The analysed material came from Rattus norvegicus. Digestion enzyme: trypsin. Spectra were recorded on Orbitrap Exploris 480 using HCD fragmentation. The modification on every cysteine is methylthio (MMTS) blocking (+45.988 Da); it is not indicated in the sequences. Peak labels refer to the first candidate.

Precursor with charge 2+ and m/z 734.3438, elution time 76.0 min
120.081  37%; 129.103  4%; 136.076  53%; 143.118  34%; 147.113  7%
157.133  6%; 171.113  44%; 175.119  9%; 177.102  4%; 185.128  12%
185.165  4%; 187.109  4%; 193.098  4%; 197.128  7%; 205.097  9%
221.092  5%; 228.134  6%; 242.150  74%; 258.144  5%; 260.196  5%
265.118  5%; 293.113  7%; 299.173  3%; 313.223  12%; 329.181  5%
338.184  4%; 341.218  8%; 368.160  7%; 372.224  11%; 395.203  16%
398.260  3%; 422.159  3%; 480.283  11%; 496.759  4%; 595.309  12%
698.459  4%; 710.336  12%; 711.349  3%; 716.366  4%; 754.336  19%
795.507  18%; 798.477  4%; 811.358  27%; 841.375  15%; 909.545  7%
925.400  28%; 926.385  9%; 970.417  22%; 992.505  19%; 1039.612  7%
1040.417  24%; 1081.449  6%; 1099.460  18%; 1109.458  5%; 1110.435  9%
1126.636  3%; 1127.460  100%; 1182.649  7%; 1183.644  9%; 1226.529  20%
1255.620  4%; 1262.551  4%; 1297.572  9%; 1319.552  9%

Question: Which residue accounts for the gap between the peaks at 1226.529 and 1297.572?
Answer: The gap amounts to 71.043; the matching residue is alanine (A) at residue mass 71.037.

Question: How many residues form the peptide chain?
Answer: 14 residues long.

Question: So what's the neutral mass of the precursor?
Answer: 1466.673 Da, calculated as (m/z − 1.00728) × 2.

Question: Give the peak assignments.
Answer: 136.076 [imm. Y]; 143.118 [a(2)]; 157.133 [int LA-CO]; 171.113 [b(2)]; 175.119 [y(1)]; 185.128 [int LA]; 187.109 [int VS]; 193.098 [int GY-CO]; 221.092 [int GY]; 242.150 [b(3)]; 258.144 [int AVS]; 313.223 [a(4)]; 338.184 [y(2)]; 341.218 [b(4)]; 395.203 [y(3)]; 754.336 [y(6)]; 811.358 [y(7)]; 925.400 [y(8)]; 1109.458 [y(10)-H2O]; 1110.435 [y(10)-NH3]; 1127.460 [y(10)]; 1226.529 [y(11)]; 1297.572 [y(12)]

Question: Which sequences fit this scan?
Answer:
1) GLAVSDNGPCLGYR (prob. 99%)

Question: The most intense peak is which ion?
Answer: Ion: y(10). m/z: 1127.460. Corresponds to the last 10 residues (SDNGPCLGYR), charge 1+.

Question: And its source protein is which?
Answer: Long-chain-fatty-acid--CoA ligase 5 (Acsl5, O88813), residues 84 to 97.

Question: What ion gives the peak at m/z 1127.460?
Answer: Identity of m/z 1127.460: y(10) - the last 10 residues (SDNGPCLGYR), charge 1+.